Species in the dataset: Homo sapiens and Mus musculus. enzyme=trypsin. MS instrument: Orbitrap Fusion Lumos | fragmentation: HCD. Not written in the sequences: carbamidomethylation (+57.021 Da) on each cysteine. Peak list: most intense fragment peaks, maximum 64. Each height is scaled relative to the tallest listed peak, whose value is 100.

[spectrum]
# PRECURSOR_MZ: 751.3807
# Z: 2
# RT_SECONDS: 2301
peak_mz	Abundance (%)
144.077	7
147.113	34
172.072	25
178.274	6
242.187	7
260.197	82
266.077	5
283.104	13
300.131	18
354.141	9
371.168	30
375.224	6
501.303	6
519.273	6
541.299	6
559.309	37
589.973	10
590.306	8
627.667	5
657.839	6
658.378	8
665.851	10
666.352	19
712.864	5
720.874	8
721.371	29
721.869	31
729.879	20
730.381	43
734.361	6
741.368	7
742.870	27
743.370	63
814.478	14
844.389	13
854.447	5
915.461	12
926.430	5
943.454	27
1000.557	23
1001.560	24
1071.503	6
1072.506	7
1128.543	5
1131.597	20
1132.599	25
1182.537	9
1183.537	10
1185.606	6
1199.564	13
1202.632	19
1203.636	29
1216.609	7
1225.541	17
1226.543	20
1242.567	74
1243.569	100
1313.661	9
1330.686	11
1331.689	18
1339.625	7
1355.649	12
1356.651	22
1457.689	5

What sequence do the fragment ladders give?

The precursor appears at m/z 751.3807 with charge 2+; its neutral mass is 1500.747 Da.

The y ions, taken from the C-terminus, build up from water plus a proton (19.018):
y1 147.113: +128.095 = K
y2 260.197: +113.084 = L/I
y3 375.224: +115.027 = D
y5 559.309: +184.085 = a gap consistent with P + S
y6 658.378: +99.069 = V
y7 814.478: +156.100 = R
y8 1000.557: +186.079 = W
y9 1131.597: +131.040 = M
y10 1202.632: +71.035 = A
y11 1330.686: +128.054 = Q
From the end of the y ladder to the whole peptide (MH+): 171.07 = a gap consistent with G + N

b ladder (N-terminus first), start = proton (1.007):
b 172.072: +171.065 = a gap consistent with G + N
b 300.131: +128.059 = Q
b 371.168: +71.037 = A
b 844.389: +473.221 = a gap, left open
b 943.454: +99.065 = V
b 1242.567: +299.113 = a gap, left open
b 1355.649: +113.082 = L/I
Last b -> MH+ - H2O (whole peptide): 128.09 = K

Reading, N- to C-terminus: (171.065 Da)QAMWRV(184.085 Da)DLK (unresolved stretches are given as masses). Read L as L or I.

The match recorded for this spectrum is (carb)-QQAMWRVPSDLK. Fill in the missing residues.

The gap of 171.065 is (carb)-Q, calculated 171.064.
The gap of 184.085 is PS, calculated 184.085.
The peptide's calculated mass is 1500.751 Da.

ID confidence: strong, 90%
Marked peaks:
| m/z | ion |
|---|---|
| 147.113 | y1 |
| 260.197 | y2 |
| 375.224 | y3 |
| 559.309 | y5 |
| 658.378 | y6 |
| 814.478 | y7 |
| 1000.557 | y8 |
| 1131.597 | y9 |
| 1202.632 | y10 |
| 1330.686 | y11 |
| 665.851 | y11^2 |
| 172.072 | b1 |
| 300.131 | b2 |
| 371.168 | b3 |
| 844.389 | b6 |
| 943.454 | b7 |
| 1242.567 | b10 |
| 1355.649 | b11 |
| 242.187 | y2-18 |
| 541.299 | y5-18 |
| 1185.606 | y10-17 |
| 1313.661 | y11-17 |
| 283.104 | b2-17 |
| 354.141 | b3-17 |
| 926.430 | b7-17 |
| 1225.541 | b10-17 |
| 144.077 | a1 |
| 915.461 | a7 |
| 742.870 | precursor-17^2 |
| 1001.560 | y8 M+1 |
| 1132.599 | y9 M+1 |
| 1203.636 | y10 M+1 |
| 1226.543 | b10-17 M+1 |
| 1243.569 | b10 M+1 |